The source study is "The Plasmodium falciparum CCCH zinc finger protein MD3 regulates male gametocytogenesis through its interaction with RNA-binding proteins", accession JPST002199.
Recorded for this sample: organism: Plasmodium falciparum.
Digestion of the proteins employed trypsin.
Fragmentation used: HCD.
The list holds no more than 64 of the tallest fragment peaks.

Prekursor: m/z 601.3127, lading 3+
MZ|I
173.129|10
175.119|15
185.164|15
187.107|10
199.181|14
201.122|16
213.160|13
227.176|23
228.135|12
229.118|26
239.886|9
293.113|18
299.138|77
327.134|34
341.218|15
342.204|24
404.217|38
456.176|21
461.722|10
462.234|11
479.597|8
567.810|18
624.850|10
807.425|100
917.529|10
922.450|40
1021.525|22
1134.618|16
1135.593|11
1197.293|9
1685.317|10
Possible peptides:
* YYEVILVDPNHNAVR	99%
Modified residues: none | Elemental formula: C82H124N22O24 | Error: +0.2 ppm | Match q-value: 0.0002 | Precursor neutral mass: 1800.916 Da | Stretches of unproven order: V4-I5, P9-V14
Fragment assignments: 175.12 = y1, 185.16 = int. VI-CO, 199.18 = int. IL-CO, 201.12 = int. EV-CO, 213.16 = int. VI, 227.18 = int. IL, 229.12 = int. EV, 293.11 = int. YE, 299.14 = a2, 327.13 = b2, 342.20 = int. EVI, 404.22 = y7++, 456.18 = b3, 461.72 = y8++, 567.81 = y10++, 807.43 = y7, 922.45 = y8, 1021.53 = y9, 1134.62 = y10